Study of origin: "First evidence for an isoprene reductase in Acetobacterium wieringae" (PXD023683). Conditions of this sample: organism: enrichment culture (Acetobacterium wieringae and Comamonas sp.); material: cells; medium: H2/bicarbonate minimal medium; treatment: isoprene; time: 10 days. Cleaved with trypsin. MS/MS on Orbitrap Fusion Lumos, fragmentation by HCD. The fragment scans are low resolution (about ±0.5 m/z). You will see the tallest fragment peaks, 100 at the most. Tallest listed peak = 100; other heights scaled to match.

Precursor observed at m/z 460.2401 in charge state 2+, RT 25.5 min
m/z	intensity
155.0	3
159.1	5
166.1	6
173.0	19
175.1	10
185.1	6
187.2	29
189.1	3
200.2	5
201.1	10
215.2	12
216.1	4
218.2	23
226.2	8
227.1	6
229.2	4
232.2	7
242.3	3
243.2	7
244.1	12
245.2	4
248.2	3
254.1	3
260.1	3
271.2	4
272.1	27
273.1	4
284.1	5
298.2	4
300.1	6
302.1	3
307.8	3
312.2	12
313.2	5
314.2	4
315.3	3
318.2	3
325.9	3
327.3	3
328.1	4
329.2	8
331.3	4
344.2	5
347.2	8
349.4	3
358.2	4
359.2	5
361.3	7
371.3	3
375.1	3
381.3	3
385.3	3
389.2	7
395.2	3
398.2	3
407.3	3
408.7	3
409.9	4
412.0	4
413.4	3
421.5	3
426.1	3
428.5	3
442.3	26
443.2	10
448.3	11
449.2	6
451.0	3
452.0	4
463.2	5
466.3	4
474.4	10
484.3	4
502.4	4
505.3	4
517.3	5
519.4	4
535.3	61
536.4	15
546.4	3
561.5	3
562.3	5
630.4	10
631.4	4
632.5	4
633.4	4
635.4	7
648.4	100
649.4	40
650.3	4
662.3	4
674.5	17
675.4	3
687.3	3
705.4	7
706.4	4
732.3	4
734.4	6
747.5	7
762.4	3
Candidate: DGVLSTEAK
ID confidence: 0.99
Mods: none
Calculated mass: 918.4658 Da
Share of listed intensity explained: 46%
Bond coverage: 6 of 8
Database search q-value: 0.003
Residues the ladder does not order: D1-G2, A8-K9
Fragment annotation:
155.0: b2-H2O
173.0: b2
200.2: y2-H2O
201.1: y2-NH3
218.2: y2
244.1: a3
272.1: b3
329.2: y3-H2O
347.2: y3
385.3: b4
448.3: y4
517.3: y5-H2O
535.3: y5
536.4: y5 isotope
630.4: y6-H2O
648.4: y6
649.4: y6 isotope
747.5: y7